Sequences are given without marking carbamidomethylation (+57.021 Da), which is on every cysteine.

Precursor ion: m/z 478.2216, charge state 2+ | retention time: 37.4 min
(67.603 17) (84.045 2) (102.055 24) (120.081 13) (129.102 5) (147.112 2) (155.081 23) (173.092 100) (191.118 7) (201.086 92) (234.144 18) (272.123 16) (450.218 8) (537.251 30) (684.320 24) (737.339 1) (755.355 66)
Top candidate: AEAFSSESK, confident, 99%
Calculated monoisotopic mass: 954.4294 Da
Matched intensity: 89%
Bond coverage: 6 of 8
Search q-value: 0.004
Protein: Carbohydrate-selective porin (oprB-I, Q88P34)
Location: 27-35
Observed mass: 954.429 Da
Cleavage: one end was not made by the enzyme
Fragment ions: immonium E-H2O at 84.045, immonium E at 102.055, immonium F at 120.081, y1-H2O at 129.102, y1 at 147.112, a2 at 173.092, b2 at 201.086, y2 at 234.144, b3 at 272.123, y4 at 450.218, y5 at 537.251, y6 at 684.320, y7-H2O at 737.339, y7 at 755.355

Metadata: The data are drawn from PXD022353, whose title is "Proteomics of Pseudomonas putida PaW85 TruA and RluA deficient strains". The sample was taken from Pseudomonas putida KT2440. Proteins were proteolysed with trypsin. The instrument in this experiment was LTQ Orbitrap XL.